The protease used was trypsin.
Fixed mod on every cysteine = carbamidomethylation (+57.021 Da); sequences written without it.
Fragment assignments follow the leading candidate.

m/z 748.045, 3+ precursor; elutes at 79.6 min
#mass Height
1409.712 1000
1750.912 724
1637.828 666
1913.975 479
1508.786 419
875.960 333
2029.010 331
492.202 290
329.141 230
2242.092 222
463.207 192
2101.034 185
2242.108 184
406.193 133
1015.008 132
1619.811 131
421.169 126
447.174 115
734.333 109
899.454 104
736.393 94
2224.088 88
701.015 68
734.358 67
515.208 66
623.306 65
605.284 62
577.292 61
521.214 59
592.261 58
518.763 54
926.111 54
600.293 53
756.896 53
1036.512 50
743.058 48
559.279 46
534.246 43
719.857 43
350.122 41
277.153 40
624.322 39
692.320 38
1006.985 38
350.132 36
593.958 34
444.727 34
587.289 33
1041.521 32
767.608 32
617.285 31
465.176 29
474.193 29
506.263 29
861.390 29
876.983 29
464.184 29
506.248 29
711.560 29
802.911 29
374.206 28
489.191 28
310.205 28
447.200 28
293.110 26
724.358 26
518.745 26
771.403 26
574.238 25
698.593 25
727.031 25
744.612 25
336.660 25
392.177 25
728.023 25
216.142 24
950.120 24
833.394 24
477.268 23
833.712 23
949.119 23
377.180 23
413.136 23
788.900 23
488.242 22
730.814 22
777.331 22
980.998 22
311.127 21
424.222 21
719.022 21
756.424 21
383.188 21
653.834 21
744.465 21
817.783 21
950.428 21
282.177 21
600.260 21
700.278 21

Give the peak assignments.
{"1409.71": "y12", "1750.91": "y15", "1637.83": "y14", "1913.98": "y16", "1508.79": "y13", "875.96": "y15²⁺", "2029.01": "y17", "492.20": "b5", "329.14": "b4", "2242.11": "p", "406.19": "internal YLE", "1015.01": "y17²⁺", "1619.81": "b14", "421.17": "internal AADY", "734.33": "b7", "899.45": "y8", "736.39": "y7", "623.31": "y6", "605.28": "b6", "577.29": "a6", "518.76": "y9²⁺", "600.29": "y10²⁺", "1036.51": "y9", "277.15": "internal YL", "350.13": "internal ADY", "587.29": "b6-H2O", "1041.52": "y18-H2O²⁺", "474.19": "b5-H2O", "374.21": "internal PLY", "724.36": "y19³⁺", "392.18": "internal DYL", "833.39": "b8"}

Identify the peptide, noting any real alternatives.
AAADYLEVPLYHYLGGFNTK
How sure: high, 99%